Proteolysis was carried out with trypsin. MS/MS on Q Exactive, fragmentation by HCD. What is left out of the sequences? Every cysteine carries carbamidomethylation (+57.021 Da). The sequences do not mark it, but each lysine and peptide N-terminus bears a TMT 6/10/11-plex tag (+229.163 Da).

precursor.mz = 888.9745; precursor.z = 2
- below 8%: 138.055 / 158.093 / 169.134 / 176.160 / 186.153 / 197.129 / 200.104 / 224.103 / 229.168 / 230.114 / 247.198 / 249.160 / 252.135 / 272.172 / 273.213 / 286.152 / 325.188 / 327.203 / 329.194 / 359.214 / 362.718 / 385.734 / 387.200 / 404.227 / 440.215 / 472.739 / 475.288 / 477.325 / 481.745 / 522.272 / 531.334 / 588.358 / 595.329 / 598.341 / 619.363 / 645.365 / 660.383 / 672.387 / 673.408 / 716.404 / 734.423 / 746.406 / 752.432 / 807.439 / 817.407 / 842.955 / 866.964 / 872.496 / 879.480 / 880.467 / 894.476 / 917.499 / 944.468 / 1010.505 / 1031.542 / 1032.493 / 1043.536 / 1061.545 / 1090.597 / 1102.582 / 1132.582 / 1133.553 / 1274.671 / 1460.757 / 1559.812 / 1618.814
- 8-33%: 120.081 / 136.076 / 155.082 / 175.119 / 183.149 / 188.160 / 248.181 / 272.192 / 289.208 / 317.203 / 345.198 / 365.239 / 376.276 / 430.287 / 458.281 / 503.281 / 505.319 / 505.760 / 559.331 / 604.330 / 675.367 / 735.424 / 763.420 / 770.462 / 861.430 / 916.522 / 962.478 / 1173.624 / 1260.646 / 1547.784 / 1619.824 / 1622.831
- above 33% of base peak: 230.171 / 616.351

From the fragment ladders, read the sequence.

At charge 2+, a precursor m/z of 888.9745 gives a neutral mass of 1775.934 Da.

y ladder, read from the C-terminal end, beginning with water plus a proton (19.018):
y1 175.119: +156.101 = R
y3 404.227: +229.108 = a gap, perhaps Q + T
y5 645.365: +241.138 = a gap, perhaps L/I + Q
y6 716.404: +71.039 = A
y8 916.522: +200.118 = a gap, perhaps L/I + S, or T + V
y9 1031.542: +115.020 = D
y10 1102.582: +71.040 = A
y11 1173.624: +71.042 = A
y12 1274.671: +101.047 = T
y13 1460.757: +186.086 = W
What remains between the final y ion and the whole peptide (MH+)? 316.18 = S with the terminal +229.16

Starting from a proton (1.007), the b series reads from the N-terminus:
b1 317.203: +316.196 = S with the terminal +229.16
b2 503.281: +186.078 = W
b3 604.330: +101.049 = T
b4 675.367: +71.037 = A
b5 746.406: +71.039 = A
b6 861.430: +115.024 = D
b7 962.478: +101.048 = T
b8 1061.545: +99.067 = V
b9 1132.582: +71.037 = A
b10 1260.646: +128.064 = Q

Given the precursor mass, the b ion at 1260.646 and the y ion at 404.227 break bonds that are 113.08 apart: L/I

Sequence with mass gaps: SWTAADTVAQL[229.108]R. L is written for L/I.

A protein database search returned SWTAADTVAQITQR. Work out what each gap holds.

TQ accounts for the 229.108 gap (calc. 229.106).
The peptide's calculated mass is 1775.937 Da.

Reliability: 0.99
Explained peaks: 158.093 (y1-17), 175.119 (y1), 230.171 (tag ion), 286.152 (y2-17), 289.208 (a1), 317.203 (b1), 387.200 (y3-17), 404.227 (y3), 475.288 (a2), 503.281 (b2), 604.330 (b3), 645.365 (y5), 675.367 (b4), 716.404 (y6), 746.406 (b5), 861.430 (b6), 880.467 (prec-17^2), 916.522 (y8), 944.468 (b7-18), 962.478 (b7), 1031.542 (y9), 1043.536 (b8-18), 1061.545 (b8), 1102.582 (y10), 1132.582 (b9), 1173.624 (y11), 1260.646 (b10), 1274.671 (y12), 1460.757 (y13)